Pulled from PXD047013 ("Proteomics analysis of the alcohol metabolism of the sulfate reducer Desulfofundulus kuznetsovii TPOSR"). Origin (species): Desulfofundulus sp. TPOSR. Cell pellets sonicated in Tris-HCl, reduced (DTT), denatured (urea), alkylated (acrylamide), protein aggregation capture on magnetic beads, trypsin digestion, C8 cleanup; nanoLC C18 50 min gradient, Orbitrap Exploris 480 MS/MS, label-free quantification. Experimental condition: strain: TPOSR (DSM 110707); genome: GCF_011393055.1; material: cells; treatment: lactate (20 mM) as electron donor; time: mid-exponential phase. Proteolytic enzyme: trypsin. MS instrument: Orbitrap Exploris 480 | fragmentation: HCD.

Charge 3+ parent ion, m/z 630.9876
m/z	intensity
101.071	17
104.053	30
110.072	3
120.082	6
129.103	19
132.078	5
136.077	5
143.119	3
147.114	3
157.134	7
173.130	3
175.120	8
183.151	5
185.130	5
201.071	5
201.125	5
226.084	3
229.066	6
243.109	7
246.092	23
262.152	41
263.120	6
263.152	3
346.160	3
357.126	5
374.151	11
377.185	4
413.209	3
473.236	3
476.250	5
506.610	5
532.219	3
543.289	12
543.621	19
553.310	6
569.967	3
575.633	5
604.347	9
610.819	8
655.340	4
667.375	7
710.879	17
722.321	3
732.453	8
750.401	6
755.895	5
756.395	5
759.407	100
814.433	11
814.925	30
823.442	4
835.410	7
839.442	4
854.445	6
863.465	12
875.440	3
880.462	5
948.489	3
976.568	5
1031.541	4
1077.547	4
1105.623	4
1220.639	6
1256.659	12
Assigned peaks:
m/z 101.071: immonium Q
m/z 104.053: immonium M
m/z 173.130: int(SL-28)
m/z 175.120: y_1
m/z 201.125: int(SL)
m/z 229.066: b_2-17
m/z 243.109: int(NQ)
m/z 246.092: b_2
m/z 262.152: y_2
m/z 346.160: a_3
m/z 357.126: b_3-17
m/z 374.151: b_3
m/z 377.185: y_3
m/z 413.209: int(PSLD)
m/z 476.250: y_4
m/z 506.610: y_13^3
m/z 553.310: y_9^2
m/z 604.347: y_5
m/z 610.819: y_10^2
m/z 667.375: y_11^2
m/z 710.879: y_12^2
m/z 732.453: y_6
m/z 750.401: y_13-18^2
m/z 759.407: y_13^2
m/z 814.433: y_14-18^2
m/z 814.925: y_14-17^2
m/z 823.442: y_14^2
m/z 880.462: y_15^2
m/z 976.568: y_8
m/z 1105.623: y_9
m/z 1220.639: y_10
Sequences that fit:
1. MNQPSLDELMKKVDSR: confident
Calculated monoisotopic mass: 1889.9339 Da
Cleavages seen: 14 of 15
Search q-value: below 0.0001
Precursor neutral mass: 1889.941 Da
Residues whose order the peaks leave open: L9-M10